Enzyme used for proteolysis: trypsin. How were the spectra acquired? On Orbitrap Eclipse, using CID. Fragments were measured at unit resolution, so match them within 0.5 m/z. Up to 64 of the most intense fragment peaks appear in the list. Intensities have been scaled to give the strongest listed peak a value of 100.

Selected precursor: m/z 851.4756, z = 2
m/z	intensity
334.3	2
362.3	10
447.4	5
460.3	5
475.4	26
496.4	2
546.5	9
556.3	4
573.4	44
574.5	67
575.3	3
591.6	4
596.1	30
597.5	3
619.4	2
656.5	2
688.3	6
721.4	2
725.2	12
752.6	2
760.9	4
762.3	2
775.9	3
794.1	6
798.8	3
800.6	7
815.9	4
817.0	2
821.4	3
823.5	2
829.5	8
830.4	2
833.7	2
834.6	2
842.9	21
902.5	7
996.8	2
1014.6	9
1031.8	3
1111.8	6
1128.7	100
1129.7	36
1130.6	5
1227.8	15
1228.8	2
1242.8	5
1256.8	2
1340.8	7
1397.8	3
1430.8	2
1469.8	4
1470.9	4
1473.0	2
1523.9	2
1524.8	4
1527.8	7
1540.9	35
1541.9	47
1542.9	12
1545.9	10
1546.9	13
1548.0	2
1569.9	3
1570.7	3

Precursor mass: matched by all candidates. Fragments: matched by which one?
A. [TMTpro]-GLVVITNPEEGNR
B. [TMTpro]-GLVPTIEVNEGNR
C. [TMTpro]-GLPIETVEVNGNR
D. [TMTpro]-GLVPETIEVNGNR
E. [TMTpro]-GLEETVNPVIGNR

D fits best. Compare the matched b and y ions: 7 for A, 11 for B, 10 for C, 14 for D and 6 for E.

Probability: 0.99
Peak labels: 460.3 is y4, 688.3 is y6, 902.5 is y8, 1128.7 is y10, 1227.8 is y11, 1340.8 is y12, 362.3 is b1, 475.4 is b2, 574.5 is b3, 800.6 is b5, 1014.6 is b7, 1242.8 is b9, 1527.8 is b12, 334.3 is a1, 447.4 is a2, 546.5 is a3, 842.9 is precursor-H2O^2+, 575.3 is b3 isotope, 1129.7 is y10 isotope, 1228.8 is y11 isotope